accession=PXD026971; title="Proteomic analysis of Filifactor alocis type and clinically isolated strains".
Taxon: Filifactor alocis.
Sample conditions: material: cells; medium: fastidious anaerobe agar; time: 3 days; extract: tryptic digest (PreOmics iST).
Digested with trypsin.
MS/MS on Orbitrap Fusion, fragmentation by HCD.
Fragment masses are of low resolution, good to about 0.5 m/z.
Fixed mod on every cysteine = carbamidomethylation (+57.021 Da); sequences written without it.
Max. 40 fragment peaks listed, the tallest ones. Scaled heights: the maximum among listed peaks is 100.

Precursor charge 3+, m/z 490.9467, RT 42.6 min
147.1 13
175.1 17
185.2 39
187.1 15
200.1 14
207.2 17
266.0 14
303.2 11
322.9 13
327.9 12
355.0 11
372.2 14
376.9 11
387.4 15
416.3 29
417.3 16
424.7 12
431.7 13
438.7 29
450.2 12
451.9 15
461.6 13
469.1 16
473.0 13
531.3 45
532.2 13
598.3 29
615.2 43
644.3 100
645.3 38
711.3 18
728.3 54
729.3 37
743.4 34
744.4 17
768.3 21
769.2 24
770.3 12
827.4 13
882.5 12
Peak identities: y5 644.3 | b6 728.3 | y4 531.3 | b5 615.2 | y5 iso1 645.3 | y6 743.4 | y3 416.3 | y1 175.1 | y6 iso1 744.4 | b3 or y6++ 372.2 | b7 827.4 | y5++ 322.9 | y4 iso1 532.2 | y2 303.2
Sequence: KQDENLVIDLKR (confidence 0.99)
Mods: none
Chemical formula: C63H111N19O21
Theoretical neutral mass: 1469.8202 Da
Mass error: -1.3 ppm
Cleavages seen: 7 of 11
Source protein: Coenzyme A biosynthesis bifunctional protein CoaBC (coaBC, D6GR59)
Position in protein: 290-301
Protein's organism: Filifactor alocis